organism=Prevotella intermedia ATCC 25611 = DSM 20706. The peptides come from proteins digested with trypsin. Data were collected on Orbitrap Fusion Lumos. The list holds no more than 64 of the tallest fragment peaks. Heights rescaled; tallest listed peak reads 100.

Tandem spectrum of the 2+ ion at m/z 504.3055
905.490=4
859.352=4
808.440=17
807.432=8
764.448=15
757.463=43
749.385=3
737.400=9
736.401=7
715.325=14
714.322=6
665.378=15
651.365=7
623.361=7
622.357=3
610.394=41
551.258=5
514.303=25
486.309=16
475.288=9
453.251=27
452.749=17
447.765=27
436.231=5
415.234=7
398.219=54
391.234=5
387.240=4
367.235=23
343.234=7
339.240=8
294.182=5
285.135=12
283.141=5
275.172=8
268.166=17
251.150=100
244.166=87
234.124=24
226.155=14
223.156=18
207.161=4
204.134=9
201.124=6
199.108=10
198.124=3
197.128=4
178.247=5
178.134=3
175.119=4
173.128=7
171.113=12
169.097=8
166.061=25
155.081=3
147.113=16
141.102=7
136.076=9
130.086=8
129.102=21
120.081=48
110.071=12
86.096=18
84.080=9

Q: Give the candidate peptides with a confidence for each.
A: LHFPGIVPK (0.99)

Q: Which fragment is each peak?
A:
84.080 → imm K-NH3
86.096 → imm L/I
110.071 → imm H
120.081 → imm F
129.102 → y1-H2O
130.086 → y1-NH3
147.113 → y1
155.081 → int. PG
171.113 → int. GI
197.128 → int. VP
223.156 → a2
226.155 → y2-H2O
244.166 → y2
251.150 → b2
268.166 → int. PGI
285.135 → int. HF
343.234 → y3
367.235 → int. PGIV
398.219 → b3
415.234 → int. FPGI
447.765 → y8 2+
610.394 → y6
665.378 → b6
757.463 → y7
764.448 → b7

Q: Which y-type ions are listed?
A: y1, y2, y3, y6, y7 and y8.

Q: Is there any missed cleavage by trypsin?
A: It has none.

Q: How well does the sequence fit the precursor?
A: The theoretical value, m/z 504.3055, yields a relative error of +0.1 ppm.

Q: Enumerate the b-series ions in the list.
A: b2, b3, b6 and b7.